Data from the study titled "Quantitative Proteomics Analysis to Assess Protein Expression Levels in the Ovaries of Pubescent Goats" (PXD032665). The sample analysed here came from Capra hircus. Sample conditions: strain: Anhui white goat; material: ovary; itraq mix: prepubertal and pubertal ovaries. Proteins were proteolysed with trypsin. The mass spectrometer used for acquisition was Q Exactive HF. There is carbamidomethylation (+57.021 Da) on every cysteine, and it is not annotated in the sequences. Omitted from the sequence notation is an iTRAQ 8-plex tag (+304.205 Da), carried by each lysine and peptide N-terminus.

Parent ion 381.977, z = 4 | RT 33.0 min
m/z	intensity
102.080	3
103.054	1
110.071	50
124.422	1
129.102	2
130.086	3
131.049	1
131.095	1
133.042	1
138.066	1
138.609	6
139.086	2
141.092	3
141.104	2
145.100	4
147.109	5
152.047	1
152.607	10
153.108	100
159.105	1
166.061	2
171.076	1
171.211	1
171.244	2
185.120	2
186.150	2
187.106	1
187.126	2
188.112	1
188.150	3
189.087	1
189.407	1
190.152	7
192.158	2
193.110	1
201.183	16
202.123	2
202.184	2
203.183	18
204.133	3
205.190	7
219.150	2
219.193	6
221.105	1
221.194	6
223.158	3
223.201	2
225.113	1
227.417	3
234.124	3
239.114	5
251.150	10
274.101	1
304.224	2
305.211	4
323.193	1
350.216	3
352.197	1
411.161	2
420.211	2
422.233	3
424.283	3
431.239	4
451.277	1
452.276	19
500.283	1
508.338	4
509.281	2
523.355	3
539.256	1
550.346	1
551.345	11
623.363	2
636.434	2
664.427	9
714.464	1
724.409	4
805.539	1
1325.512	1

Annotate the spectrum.
508.338 (y2), 623.363 (y3), 724.409 (y4), 431.239 (y5++), 452.276 (b1), 551.345 (b2), 664.427 (b3), 509.281 (b6++), 422.233 (y5-H2O++), 500.283 (b6-H2O++), 424.283 (a1), 523.355 (a2), 636.434 (a3), 274.101 (int(TDG)), 350.216 (int(VLH)), 352.197 (int(LHT)), 411.161 (int(HTDG)), 110.071 (imm(H)), 305.211 (whole tag)

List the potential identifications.
- FVLHTDGK, confident, 99%

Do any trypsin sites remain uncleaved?
No site was missed.

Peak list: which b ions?
b1, b2, b3 and b6.